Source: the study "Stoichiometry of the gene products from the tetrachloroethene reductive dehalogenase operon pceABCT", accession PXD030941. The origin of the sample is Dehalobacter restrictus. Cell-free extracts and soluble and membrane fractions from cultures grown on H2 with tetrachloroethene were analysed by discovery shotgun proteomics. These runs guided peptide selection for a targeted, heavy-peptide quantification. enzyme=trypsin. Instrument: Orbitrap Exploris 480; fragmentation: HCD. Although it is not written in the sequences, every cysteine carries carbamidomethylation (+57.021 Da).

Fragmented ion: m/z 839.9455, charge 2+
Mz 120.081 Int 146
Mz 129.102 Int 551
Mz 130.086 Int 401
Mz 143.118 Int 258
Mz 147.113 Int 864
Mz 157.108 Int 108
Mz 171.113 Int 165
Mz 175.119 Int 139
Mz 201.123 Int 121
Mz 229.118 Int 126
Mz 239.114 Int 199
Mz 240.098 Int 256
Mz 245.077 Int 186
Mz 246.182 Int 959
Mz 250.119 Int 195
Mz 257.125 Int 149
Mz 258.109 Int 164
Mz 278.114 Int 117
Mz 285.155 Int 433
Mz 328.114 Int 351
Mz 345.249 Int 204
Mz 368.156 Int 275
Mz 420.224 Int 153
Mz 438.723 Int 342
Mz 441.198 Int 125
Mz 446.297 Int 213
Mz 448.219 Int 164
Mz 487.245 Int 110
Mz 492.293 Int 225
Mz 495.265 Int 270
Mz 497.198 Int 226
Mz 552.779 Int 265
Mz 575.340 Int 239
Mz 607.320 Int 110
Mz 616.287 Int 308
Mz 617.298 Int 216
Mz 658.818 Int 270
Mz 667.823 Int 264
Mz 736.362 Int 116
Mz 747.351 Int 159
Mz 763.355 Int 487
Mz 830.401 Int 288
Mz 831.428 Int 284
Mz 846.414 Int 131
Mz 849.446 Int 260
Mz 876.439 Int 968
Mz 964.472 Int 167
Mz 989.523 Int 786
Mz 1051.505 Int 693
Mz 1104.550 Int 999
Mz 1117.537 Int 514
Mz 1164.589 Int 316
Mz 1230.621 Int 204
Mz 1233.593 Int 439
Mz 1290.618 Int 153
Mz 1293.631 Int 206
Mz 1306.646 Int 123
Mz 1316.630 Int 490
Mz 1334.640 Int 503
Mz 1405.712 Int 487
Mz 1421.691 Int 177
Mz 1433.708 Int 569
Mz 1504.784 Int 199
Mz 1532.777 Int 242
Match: RQAMEFLLDETVVK, confident, 99%
Elemental formula: C74H123N19O23S | Theoretical neutral mass: 1677.8760 Da | Precursor mass error: +0.3 ppm | Explained intensity: 64% | Bonds covered: 10 of 13 | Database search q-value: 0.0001 | Protein match: Large ribosomal subunit protein bL17 (rplQ, A0A857DG31) | Protein positions: 60-73 | Species: Dehalobacter restrictus | Neutral mass: 1677.876 Da
Matched peaks: 120.081 = imm. F, 129.102 = y_1-H2O+, 130.086 = y_1-NH3+, 147.113 = y_1+, 201.123 = int. TV, 229.118 = int. LD, 245.077 = int. DE, 246.182 = y_2+, 345.249 = y_3+, 438.723 = b_7++, 446.297 = y_4+, 487.245 = b_4+, 495.265 = b_8++, 552.779 = b_9++, 575.340 = y_5+, 616.287 = b_5+, 617.298 = b_10++, 658.818 = b_11-H2O++, 667.823 = b_11++, 763.355 = b_6+, 831.428 = parent-NH3++, 876.439 = b_7+, 989.523 = b_8+, 1104.550 = b_9+, 1233.593 = b_10+, 1306.646 = a_11+, 1316.630 = b_11-H2O+, 1334.640 = b_11+, 1405.712 = a_12+, 1433.708 = b_12+, 1504.784 = y_13-H2O+, 1532.777 = b_13+